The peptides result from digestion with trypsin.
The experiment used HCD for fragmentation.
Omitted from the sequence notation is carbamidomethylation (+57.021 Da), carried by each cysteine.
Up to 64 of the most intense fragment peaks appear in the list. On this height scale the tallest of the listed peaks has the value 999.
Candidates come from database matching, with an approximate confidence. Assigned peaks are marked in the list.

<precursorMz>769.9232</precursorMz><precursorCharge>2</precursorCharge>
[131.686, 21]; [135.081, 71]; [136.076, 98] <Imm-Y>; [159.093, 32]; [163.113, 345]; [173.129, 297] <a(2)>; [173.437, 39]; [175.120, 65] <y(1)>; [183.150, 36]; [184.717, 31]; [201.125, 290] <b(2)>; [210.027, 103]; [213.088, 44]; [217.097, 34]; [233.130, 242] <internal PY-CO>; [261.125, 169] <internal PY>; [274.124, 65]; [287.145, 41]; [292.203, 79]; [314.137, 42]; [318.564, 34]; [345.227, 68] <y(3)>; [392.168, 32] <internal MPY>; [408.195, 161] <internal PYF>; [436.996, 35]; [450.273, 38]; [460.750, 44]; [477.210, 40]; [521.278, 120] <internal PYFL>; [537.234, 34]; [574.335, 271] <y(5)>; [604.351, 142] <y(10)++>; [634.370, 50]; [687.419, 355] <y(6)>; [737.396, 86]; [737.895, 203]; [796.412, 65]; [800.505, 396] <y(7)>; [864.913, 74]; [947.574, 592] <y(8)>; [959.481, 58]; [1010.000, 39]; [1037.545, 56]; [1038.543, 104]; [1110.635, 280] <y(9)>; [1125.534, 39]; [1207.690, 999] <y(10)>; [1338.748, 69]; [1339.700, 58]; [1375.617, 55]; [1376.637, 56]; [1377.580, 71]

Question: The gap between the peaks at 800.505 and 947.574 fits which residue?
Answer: The difference is 147.069, which corresponds to phenylalanine (F), residue mass 147.068.

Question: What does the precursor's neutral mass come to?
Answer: First m/z − 1.00728, then × 2: 1537.832 Da.

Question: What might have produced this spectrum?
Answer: {"SLMPYFLLTQAVR": "high"}